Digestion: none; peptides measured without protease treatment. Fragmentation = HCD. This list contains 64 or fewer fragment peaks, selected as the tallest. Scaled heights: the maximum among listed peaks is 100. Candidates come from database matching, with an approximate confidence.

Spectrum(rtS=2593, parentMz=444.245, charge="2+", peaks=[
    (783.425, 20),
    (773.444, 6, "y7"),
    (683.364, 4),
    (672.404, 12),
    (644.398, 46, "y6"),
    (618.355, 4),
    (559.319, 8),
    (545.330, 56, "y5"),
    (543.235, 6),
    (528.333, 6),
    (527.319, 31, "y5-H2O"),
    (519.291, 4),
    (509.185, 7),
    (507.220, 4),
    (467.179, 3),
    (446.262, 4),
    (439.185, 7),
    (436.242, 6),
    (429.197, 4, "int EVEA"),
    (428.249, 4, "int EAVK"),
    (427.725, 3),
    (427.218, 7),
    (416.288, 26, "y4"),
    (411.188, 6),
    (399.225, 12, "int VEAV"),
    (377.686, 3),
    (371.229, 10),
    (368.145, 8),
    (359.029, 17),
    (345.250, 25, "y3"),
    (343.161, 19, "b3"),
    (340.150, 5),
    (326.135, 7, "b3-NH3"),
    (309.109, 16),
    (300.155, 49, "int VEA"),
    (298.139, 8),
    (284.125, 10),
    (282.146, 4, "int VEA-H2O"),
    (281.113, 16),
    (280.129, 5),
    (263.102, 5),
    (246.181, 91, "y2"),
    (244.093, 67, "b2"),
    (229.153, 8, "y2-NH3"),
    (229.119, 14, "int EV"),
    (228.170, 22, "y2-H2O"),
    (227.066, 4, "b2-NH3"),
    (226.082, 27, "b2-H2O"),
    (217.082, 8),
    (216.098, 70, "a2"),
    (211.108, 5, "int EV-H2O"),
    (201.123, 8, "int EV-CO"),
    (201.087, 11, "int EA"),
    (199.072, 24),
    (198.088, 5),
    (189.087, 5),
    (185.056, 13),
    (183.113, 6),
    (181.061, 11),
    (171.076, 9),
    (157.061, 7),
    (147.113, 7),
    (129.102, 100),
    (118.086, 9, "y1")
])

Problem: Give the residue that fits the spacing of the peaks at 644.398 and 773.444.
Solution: Delta = 129.046; match: glutamate (E) (residue mass 129.043).

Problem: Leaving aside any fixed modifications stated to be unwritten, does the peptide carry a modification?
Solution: None to report.

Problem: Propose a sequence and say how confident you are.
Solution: NEVEAVKV
Estimated probability: 0.99
Close rivals: none close

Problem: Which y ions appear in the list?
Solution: y1, y2, y3, y4, y5, y6 and y7.

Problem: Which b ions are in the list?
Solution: b2 and b3.

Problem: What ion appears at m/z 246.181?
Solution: The ion y2 accounts for m/z 246.181: the last 2 residues (KV), charge 1+.

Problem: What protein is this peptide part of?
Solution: Protein disulfide-isomerase (P4HB, P07237), residues 430 to 437.